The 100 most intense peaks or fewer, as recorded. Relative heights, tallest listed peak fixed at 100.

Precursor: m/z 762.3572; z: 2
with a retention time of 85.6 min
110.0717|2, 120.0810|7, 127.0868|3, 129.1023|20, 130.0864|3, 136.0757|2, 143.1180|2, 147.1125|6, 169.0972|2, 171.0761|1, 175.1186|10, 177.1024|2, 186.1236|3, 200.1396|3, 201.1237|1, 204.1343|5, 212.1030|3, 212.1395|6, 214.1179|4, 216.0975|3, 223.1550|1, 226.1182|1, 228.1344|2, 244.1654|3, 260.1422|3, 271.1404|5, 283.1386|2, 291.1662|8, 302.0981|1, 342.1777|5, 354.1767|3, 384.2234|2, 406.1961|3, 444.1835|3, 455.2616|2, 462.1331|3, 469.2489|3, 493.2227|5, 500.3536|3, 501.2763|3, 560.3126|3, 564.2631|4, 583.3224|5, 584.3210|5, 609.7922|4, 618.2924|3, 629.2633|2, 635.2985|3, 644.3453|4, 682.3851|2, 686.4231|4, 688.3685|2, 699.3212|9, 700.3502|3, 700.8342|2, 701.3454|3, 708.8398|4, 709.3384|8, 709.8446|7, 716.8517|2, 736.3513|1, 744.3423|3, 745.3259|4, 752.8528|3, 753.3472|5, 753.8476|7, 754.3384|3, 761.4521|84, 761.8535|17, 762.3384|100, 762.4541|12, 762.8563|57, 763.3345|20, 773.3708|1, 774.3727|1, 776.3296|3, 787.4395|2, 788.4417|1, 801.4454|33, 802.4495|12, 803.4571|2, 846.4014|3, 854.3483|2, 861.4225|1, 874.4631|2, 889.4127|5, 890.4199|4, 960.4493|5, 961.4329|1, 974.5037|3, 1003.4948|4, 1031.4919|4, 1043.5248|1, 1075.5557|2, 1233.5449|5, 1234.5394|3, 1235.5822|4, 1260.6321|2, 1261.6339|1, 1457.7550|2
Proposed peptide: [Carbamidomethyl]-RDDNAFLAASDSGK 0.35; else RDD[Carbamidomethyl]NAFLAASDSGK 0.15; else RD[Carbamidomethyl]DNAFLAASDSGK 0.15
Positional isomers that this scan does not fully resolve.
Precursor neutral mass: 1522.700 Da
Peak labels (first sequence):
- immonium F, 120.0810
- y1-H2O, 129.1023
- y1-NH3, 130.0864
- y1, 147.1125
- y2-H2O, 186.1236
- y2, 204.1343
- y3, 291.1662
- y4, 406.1961
- b3, 444.1835
- y5, 493.2227
- y6, 564.2631
- b5, 629.2633
- y7, 635.2985
- p-H2O++, 753.3472
- p-NH3++, 753.8476
- b6, 776.3296
- a7, 861.4225
- b7, 889.4127
- b7 isotope, 890.4199
- b8, 960.4493
- a9, 1003.4948
- b9, 1031.4919
- b11, 1233.5449
- b11 isotope, 1234.5394

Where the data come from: Experimental condition: organism: Synechococcus; treatment: cyanophage infection. The digest was prepared with trypsin. Acquisition: HCD on Q Exactive.